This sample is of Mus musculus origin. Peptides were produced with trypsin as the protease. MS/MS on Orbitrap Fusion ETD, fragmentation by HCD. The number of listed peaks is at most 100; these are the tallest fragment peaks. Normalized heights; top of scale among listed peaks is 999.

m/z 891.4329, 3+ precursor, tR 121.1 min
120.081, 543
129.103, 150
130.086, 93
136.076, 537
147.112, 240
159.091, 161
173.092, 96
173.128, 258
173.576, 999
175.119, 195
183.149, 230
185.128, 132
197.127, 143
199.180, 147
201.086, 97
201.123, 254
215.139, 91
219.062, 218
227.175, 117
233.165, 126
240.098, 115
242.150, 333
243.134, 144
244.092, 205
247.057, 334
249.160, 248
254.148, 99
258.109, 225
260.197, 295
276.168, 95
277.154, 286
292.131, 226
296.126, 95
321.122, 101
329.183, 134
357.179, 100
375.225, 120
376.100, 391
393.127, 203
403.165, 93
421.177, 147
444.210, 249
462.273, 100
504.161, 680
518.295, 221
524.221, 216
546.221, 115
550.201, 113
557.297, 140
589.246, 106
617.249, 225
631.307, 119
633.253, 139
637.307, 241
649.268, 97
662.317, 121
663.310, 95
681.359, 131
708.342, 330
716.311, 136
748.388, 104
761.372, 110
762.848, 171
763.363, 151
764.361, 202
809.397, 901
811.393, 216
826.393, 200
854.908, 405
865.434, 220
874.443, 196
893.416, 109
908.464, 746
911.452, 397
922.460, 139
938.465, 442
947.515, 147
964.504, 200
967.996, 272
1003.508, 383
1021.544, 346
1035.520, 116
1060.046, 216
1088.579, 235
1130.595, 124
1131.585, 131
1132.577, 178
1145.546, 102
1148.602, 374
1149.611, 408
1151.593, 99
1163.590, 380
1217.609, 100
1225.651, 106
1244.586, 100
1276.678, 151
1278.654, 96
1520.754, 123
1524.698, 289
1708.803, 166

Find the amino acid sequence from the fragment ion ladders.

Precursor m/z = 891.4329, charge = 3+, neutral mass = 2671.277 Da.

Take water plus a proton (19.018) as the start and read the y series from the C-terminus:
y1 147.112: +128.094 = K
y2 260.197: +113.085 = L/I
y3 375.225: +115.028 = D
y4 524.221: +148.996 = C(+45.99)
y5 637.307: +113.086 = L/I
y6 708.342: +71.035 = A
y7 809.397: +101.055 = T
y8 908.464: +99.067 = V
y9 1021.544: +113.080 = L/I
y10 1149.611: +128.067 = Q
y11 1278.654: +129.043 = E
y13 1524.698: +246.044 = a mass that would fit C(+45.99) + P
Spacing between the final y ion and MH+: 1147.59 = residues left unassigned

b ions, from the N-terminus, starting at a proton (1.007):
b2 277.154: +276.147 = a mass that would fit L/I + Y
b4 518.295: +241.141 = a mass that would fit L/I + Q
b5 681.359: +163.064 = Y
b7 938.465: +257.106 = a mass that would fit A + W, or E + Q
b8 1035.520: +97.055 = P
b9 1148.602: +113.082 = L/I

Together the steps give (276.147 Da)(241.141 Da)Y(257.106 Da)PL(246.044 Da)EQLVTALC[Methylthio]DLK, with each open stretch written as its mass. L is written for L/I.

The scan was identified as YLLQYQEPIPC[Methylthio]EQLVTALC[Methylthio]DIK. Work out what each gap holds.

YL weighs 276.147, for the gap of 276.147.
LQ weighs 241.143, for the gap of 241.141.
QE weighs 257.101, for the gap of 257.106.
PC[Methylthio] weighs 246.050, for the gap of 246.044.
The peptide's calculated mass is 2671.277 Da.

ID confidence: 99%
Assignments: y1-H2O 129.103 | y1-NH3 130.086 | immonium Y 136.076 | y1 147.112 | a2 249.160 | y2 260.197 | b2 277.154 | y3 375.225 | int(PC[Methylthio]E) 376.100 | int(PC[Methylthio]EQ) 504.161 | b4 518.295 | y4 524.221 | y11-NH3++ 631.307 | y5 637.307 | b5 681.359 | y6 708.342 | int(PC[Methylthio]EQLV) 716.311 | y13++ 762.848 | y7 809.397 | y8 908.464 | b7 938.465 | y9 1021.544 | b8 1035.520 | b9-H2O 1130.595 | b9-NH3 1131.585 | y10-NH3 1132.577 | b9 1148.602 | y10 1149.611 | y11 1278.654 | y13 1524.698